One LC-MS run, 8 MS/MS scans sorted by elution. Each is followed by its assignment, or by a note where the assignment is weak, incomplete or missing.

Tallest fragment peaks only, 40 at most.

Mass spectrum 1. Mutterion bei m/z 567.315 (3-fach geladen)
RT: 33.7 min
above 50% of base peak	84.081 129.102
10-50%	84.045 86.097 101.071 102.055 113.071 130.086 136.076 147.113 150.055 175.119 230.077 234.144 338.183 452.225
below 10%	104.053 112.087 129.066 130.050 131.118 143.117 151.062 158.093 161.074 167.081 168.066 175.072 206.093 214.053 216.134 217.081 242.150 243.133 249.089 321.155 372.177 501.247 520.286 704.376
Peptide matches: not identified

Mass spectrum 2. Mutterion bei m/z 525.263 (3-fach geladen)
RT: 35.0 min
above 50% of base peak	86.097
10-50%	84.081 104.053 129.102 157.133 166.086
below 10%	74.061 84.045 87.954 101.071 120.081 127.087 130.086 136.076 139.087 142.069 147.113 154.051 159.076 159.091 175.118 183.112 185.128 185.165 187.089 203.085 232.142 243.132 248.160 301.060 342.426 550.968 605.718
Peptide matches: no confident match

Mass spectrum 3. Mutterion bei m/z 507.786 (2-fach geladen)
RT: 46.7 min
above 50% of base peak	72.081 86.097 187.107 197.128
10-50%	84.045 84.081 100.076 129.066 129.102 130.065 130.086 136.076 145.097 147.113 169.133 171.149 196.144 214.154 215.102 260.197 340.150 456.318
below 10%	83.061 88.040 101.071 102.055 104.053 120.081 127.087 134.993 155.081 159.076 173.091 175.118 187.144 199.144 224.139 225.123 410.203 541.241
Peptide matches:
* QIDAMPVIK (medium, 75%)
Interpreted peaks:
ion	m/z
L/I immonium	86.097
V immonium	72.081
int(PV)	197.128
y(1)-H2O	129.102
K-NH3 immonium	84.081
y(1)-NH3	130.086
y(1)	147.113
a(2)	214.154
Q-NH3 immonium	84.045
y(2)	260.197
y(4)	456.318
int(PV-CO)	169.133
b(3)-NH3	340.150
b(2)-NH3	225.123
M immonium	104.053
b(5)-H2O	541.241
b(4)-H2O	410.203
a(1)	101.071
D immonium	88.040
b(2)-H2O	224.139

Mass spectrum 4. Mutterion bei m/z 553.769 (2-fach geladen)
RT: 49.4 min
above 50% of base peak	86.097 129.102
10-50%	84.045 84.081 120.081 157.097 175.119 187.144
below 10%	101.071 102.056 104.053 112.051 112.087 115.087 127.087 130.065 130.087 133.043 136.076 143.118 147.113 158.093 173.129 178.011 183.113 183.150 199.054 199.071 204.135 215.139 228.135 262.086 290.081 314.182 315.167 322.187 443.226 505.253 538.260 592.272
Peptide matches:
* GVLNMMEQGK (medium, 65%)
Interpreted peaks:
ion	m/z
L/I immonium	86.097
a(2)	129.102
K-NH3 immonium	84.081
b(2)	157.097
E-H2O immonium	84.045
int(LN)	228.135
Q immonium	101.071
y(3)-NH3	315.167
y(5)	592.272
M immonium	104.053
y(1)-NH3	130.087
E immonium	102.056
y(1)	147.113
y(4)-H2O	443.226
y(2)	204.135
y(3)-H2O	314.182

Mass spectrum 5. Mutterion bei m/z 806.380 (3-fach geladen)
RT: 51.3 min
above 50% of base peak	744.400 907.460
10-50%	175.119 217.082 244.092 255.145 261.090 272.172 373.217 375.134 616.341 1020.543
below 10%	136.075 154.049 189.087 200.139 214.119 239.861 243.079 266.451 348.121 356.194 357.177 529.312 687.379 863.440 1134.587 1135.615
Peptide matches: not identified

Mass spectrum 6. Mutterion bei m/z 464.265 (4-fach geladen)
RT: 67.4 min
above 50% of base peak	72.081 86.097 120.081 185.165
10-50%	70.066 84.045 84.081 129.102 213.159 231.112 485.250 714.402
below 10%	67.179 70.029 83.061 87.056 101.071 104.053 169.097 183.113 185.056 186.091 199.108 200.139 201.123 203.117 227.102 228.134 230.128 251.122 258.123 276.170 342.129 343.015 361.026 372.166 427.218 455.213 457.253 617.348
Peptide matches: none found

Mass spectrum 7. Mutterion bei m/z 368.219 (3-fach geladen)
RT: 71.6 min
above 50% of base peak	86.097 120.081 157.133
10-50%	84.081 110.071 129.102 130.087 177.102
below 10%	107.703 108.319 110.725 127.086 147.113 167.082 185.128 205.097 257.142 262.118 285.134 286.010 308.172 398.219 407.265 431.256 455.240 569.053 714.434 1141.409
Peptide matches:
* AIGFGLHFLK (fairly high, 85%)
Matched intensity: 95% | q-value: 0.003 | Protein: DUF1641 domain-containing protein (BG04_2032, A0A0B6AKN7)
Interpreted peaks:
ion	m/z
L/I immonium	86.097
F immonium	120.081
a(2)	157.133
int(GF-CO)	177.102
K-NH3 immonium	84.081
y(1)-NH3	130.087
H immonium	110.071
y(1)-H2O	129.102
int(GLH)	308.172
int(GF)	205.097
y(1)	147.113
int(HF)	285.134
int(FGLH)	455.240
y(6)	714.434
int(GFG)	262.118
int(LHF)	398.219
b(2)	185.128
y(3)	407.265
int(HF-CO)	257.142
y(7)++	431.256

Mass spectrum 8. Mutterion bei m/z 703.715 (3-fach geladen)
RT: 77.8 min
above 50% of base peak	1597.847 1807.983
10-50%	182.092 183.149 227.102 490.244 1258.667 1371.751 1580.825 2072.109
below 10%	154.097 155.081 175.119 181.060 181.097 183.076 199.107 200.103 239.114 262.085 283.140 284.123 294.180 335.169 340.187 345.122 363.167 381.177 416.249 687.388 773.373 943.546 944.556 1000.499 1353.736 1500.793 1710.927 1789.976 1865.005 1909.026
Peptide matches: not identified

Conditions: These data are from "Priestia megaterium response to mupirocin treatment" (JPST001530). organism=Priestia megaterium NBRC 15308 = ATCC 14581. The study examines the expression of two isoleucyl-tRNA synthetase genes (ileS1, constitutive; ileS2, stress-induced and conferring mupirocin resistance) in Priestia megaterium. Cells were grown under control conditions and with mupirocin, and their proteomes were analysed. Proteomic analysis of Priestia megaterium cells on a Q Exactive mass spectrometer. Sample details: strain: NBRC 15308 (ATCC 14581). Protein cleavage by trypsin. The measurements were made on Q Exactive.